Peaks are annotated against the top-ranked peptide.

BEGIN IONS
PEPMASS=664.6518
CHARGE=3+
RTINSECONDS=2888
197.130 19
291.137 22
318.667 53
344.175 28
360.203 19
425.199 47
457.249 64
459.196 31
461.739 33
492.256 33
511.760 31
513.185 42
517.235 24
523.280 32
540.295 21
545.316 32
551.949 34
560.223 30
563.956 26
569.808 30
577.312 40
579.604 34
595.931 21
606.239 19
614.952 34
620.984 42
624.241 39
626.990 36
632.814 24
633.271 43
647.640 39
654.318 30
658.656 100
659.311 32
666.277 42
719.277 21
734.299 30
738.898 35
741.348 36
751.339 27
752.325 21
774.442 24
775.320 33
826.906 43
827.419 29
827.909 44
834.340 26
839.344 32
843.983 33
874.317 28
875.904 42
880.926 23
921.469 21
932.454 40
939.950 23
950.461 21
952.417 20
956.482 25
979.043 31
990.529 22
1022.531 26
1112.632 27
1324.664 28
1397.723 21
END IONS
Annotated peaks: 540.30 y6, 939.95 y18(2+), 658.66 parent-18(3+)
Suggested sequence: LDIVDMLLVT(ph)AMGPPGGGR (0.60) / IKNGHTGLS(ph)NGNGIHHGAK (0.10)
Measured neutral mass: 1990.934 Da

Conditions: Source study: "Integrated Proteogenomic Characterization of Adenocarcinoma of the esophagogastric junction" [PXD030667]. Sample organism: Homo sapiens. Proteins were digested with trypsin. The instrument used was autoflex.